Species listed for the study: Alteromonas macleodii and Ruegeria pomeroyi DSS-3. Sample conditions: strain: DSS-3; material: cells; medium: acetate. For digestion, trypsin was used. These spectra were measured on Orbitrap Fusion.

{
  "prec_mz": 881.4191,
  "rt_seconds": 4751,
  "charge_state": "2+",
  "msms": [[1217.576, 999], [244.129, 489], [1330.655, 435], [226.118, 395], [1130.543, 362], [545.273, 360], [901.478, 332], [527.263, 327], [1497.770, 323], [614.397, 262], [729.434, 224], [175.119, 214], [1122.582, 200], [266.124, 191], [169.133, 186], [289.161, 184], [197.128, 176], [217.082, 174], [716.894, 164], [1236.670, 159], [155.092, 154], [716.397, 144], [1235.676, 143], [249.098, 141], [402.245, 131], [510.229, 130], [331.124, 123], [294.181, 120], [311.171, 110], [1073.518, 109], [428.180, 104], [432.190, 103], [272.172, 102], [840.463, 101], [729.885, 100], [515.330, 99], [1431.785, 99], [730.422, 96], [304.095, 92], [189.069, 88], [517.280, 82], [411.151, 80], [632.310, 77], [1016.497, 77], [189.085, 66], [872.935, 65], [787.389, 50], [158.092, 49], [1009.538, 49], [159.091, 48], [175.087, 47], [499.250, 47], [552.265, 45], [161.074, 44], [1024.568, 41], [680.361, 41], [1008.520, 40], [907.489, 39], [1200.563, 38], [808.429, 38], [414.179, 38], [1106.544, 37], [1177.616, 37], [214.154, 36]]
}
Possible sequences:
- GMDKLSGGDGDDVLLGGR (fairly confident, 90%)
Molecular formula: C71H120N22O28S
Monoisotopic mass: 1760.8363 Da
Mass error: -7.2 ppm
Intensity explained: 53%
Bonds covered: 13 of 17
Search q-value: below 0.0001
Measured neutral mass: 1760.824 Da
Order not shown by the fragments: G1-M2, G10-D12
Ions assigned:
y1-NH3+: 158.092
a2+: 161.074
y1+: 175.119
b2+: 189.069
int. DK: 244.129
y3+: 289.161
b3+: 304.095
y4+: 402.245
b4-H2O+: 414.179
b4+: 432.190
y5+: 515.330
a5+: 517.280
b5-H2O+: 527.263
b5+: 545.273
y6+: 614.397
b6+: 632.310
y15++: 729.885
y16++: 787.389
y9+: 901.478
y10+: 1016.497
y11+: 1073.518
y12+: 1130.543
y13+: 1217.576
y14+: 1330.655